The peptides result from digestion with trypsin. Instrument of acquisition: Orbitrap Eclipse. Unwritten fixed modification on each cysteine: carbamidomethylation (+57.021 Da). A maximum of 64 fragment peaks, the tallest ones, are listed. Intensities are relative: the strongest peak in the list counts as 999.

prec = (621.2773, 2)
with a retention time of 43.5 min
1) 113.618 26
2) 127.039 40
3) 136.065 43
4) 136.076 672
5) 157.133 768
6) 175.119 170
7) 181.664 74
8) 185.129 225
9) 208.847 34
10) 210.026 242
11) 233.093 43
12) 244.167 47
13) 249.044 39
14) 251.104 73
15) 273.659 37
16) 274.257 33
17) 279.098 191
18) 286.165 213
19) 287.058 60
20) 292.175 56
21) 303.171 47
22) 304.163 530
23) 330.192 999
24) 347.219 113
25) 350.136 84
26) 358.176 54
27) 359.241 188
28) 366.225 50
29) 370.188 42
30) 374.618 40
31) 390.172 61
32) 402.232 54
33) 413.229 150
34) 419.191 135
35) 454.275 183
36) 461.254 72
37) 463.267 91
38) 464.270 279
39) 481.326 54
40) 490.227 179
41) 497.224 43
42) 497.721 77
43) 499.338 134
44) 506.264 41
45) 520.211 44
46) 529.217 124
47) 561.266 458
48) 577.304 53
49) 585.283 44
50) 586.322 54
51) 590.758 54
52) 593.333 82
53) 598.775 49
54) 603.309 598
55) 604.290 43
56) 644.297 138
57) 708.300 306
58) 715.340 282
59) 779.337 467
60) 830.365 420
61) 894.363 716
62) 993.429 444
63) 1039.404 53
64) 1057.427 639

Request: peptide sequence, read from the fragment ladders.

Given a precursor m/z of 621.2773 and a charge of 2+, the neutral mass equals 1240.540 Da.

The y series goes from the C-terminus, and its starting value is water plus a proton (19.018):
y1 175.119: +156.101 = R
y2 304.163: +129.044 = E
y3 419.191: +115.028 = D
y4 490.227: +71.036 = A
y5 561.266: +71.039 = A
y6 708.300: +147.034 = M(+15.99)
y7 779.337: +71.037 = A
y8 894.363: +115.026 = D
y9 1057.427: +163.064 = Y
From the last y ion up to MH+: 184.12 = perhaps A + L/I (order unknown)

The steps fix [184.12]YDAM[+15.9949]AADER, where a mass stands for residues that they leave open.

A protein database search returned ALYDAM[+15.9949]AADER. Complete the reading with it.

AL accounts for the 184.12 gap (calc. 184.121).
Calculated mass 1240.539 Da; observed 1240.540 Da.

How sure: 0.99
Peak assignments: 157.13: a2; 894.36: y8; 136.08: Y immonium; 1057.43: y9; 304.16: y2; 779.34: y7; 561.27: y5; 993.43: y9-CH4SO; 830.37: y8-CH4SO; 708.30: y6; 715.34: y7-CH4SO; 185.13: b2; 279.10: int(YD); 490.23: y4; 175.12: y1; 644.30: y6-CH4SO; 419.19: y3; 529.22: y9 2+; 350.14: int(YDA); 251.10: int(YD-CO); 390.17: y7 2+; 358.18: y7-CH4SO 2+; 520.21: y9-H2O 2+